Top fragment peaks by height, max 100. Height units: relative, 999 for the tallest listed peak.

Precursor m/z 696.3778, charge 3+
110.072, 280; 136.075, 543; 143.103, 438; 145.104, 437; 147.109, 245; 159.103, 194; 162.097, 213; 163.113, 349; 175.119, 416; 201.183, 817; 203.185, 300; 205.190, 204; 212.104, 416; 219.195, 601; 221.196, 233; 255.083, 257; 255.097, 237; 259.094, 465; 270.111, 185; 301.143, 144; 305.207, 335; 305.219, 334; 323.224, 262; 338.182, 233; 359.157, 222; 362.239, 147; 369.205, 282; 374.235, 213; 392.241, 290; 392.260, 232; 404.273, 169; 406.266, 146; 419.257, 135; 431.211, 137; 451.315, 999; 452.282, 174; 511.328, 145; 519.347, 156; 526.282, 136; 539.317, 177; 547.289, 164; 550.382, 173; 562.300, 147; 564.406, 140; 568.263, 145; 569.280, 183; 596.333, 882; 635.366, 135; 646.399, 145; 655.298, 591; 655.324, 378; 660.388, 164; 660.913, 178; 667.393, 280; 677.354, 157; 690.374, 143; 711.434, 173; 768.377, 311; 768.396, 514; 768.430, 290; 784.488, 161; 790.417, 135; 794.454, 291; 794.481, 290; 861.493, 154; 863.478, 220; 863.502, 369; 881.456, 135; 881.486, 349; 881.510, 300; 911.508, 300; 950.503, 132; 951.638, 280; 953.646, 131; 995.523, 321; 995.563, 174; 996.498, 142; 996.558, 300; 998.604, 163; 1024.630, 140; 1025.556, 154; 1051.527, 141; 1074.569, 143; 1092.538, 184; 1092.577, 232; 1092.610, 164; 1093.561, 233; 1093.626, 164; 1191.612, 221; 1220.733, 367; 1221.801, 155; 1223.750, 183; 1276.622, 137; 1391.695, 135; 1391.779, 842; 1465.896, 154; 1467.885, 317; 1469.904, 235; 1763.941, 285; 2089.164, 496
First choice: (+304.21)-SFGVVSNPNLLSTEYR, 99%
Molecular formula: C86[13C]7H147N24[15N]O29 | Calculated mass: 2086.1002 Da | Precursor error: +5.5 ppm | Cleavages seen: 13 of 15 | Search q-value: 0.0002 | Protein match: Nucleolar protein 16 (Ahy_A06g027037, A0A445CMH4) | Precursor neutral mass: 2086.112 Da | Order not fixed by the main ion series: T13-E14
Identified fragments:
* 596.33 = b3
* 655.30 = y5
* 136.08 = Imm-Y
* 768.40 = y6
* 175.12 = y1
* 863.50 = b6-H2O
* 881.49 = y7
* 995.52 = y8
* 881.51 = b6
* 392.24 = b1
* 794.48 = b5
* 338.18 = y2
* 1092.58 = y9
* 863.48 = y7-H2O
* 539.32 = b2
* 995.56 = b7
* 1092.61 = b8
* 511.33 = a2
* 568.26 = y4
* 1074.57 = b8-H2O
* 690.37 = parent-H2O 3+
* 1276.62 = y11-NH3

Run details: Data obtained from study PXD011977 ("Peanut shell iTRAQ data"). The sample was taken from Arachis hypogaea. Experimental condition: run type: fraction series; material: shell; extract: high-pH reversed-phase peptide fraction; itraq channels: mixed treatment conditions. Protease for the digest: trypsin. Instrument = TripleTOF 5600.